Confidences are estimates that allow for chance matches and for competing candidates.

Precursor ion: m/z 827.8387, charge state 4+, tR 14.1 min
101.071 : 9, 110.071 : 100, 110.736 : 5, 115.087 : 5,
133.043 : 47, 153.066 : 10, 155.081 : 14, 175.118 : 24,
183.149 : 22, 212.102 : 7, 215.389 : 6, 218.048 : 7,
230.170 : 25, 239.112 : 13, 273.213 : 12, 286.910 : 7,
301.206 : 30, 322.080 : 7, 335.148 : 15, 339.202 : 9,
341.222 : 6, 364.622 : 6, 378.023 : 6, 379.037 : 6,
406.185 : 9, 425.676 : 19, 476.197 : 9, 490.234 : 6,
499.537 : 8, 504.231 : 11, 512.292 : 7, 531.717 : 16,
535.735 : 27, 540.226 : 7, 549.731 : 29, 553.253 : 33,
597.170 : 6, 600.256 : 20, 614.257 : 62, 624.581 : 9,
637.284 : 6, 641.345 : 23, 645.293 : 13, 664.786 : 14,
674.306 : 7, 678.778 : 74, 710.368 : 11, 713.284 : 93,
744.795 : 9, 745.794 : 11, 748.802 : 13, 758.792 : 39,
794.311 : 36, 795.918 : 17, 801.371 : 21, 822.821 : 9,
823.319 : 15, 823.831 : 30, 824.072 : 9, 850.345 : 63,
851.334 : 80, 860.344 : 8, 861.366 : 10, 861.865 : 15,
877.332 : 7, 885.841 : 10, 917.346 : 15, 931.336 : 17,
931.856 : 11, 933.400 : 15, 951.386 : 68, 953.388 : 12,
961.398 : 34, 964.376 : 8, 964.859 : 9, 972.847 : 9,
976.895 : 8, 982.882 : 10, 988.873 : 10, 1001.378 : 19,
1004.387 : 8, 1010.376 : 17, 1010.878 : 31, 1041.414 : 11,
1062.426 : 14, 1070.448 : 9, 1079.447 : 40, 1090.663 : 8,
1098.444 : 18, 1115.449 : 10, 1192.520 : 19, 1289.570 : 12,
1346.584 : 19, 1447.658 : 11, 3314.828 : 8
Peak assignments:
y1 175.118
y2 335.148
y3 406.185
y4 553.253
y5 713.284
y6 850.345
y6^2+ 425.676
y7 951.386
y7^2+ 476.197
y8 1079.447
y8^2+ 540.226
y9 1192.520
y10 1289.570
y10^2+ 645.293
y11 1346.584
y12 1447.658
y15^2+ 861.366
y17^2+ 976.895
y18^2+ 1041.414
b1 301.206
b4 641.345
b5 801.371
b6 961.398
b7^2+ 549.731
b8^2+ 614.257
b9^2+ 678.778
b10^2+ 758.792
b11^2+ 794.311
b12^2+ 822.821
b13^2+ 851.334
b14^2+ 931.336
b16^2+ 1010.376
b18^2+ 1115.449
y8-17 1062.426
y8-17^2+ 531.717
b16-18^2+ 1001.378
a1 273.213
int. GP 155.081
int. PN 212.102
int. TH 239.112
int. PLQ 339.202
immonium Q 101.071
immonium H 110.071
immonium C(cam) 133.043
cleaved tag 230.170
b12^2+ isotope 823.319
y15^2+ isotope 861.865
b16^2+ isotope 1010.878
Proposed peptide: (tmt)-APNEC(cam)C(cam)HEEC(cam)AGGC(cam)TGPLQTHC(cam)FAC(cam)R
ID confidence: near certain
Mods: a TMT 6/10/11-plex tag on the N-terminus, carbamidomethylation on C5, carbamidomethylation on C6, carbamidomethylation on C10, carbamidomethylation on C14, carbamidomethylation on C22 and carbamidomethylation on C25 | Error: -2.7 ppm | Bond coverage: 23 of 25 | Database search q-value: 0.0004 | Protein's organism: Gallus gallus | Precursor neutral mass: 3307.326 Da

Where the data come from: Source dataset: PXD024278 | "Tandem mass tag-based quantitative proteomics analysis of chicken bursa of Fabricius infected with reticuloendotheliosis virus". The biological material was derived from Gallus gallus. Conditions of this sample: strain: specific-pathogen-free chicken; material: bursa of Fabricius; fraction: 5. The peptides come from proteins digested with trypsin. Instrument and fragmentation method: Q Exactive Plus, HCD.